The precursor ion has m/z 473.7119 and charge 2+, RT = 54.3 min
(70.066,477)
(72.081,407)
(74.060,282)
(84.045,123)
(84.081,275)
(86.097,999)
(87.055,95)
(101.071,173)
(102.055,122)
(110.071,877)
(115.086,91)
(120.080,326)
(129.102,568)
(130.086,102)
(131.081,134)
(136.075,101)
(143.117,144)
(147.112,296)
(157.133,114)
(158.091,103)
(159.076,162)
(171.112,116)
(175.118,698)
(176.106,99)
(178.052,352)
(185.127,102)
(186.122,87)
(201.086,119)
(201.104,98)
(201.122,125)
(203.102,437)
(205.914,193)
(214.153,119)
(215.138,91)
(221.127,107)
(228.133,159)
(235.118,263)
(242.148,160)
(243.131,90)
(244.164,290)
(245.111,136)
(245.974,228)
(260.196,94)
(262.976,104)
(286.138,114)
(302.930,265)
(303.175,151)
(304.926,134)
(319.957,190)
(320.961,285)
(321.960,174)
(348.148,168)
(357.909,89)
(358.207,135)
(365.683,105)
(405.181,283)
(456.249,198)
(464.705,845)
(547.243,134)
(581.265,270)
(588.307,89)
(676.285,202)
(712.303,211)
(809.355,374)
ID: HPMAYGDR, fairly confident
Mods: none | Formula: C40H59N13O12S | Mass error: -3.6 ppm | Matched intensity: 32% | Cleavages seen: 4 of 7 | Neutral mass: 945.409 Da
Matched peaks: 70.066 is immonium P, 110.071 is immonium H, 136.075 is immonium Y, 158.091 is y1-NH3, 175.118 is y1, 235.118 is b2, 348.148 is b3-H2O, 405.181 is y7^2+, 464.705 is prec-H2O^2+, 581.265 is y5, 712.303 is y6, 809.355 is y7

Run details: Sample conditions: organism: Synechococcus; treatment: cyanophage infection. The protease used was trypsin. The peptide ions were fragmented by HCD; the mass spectrometer was Q Exactive.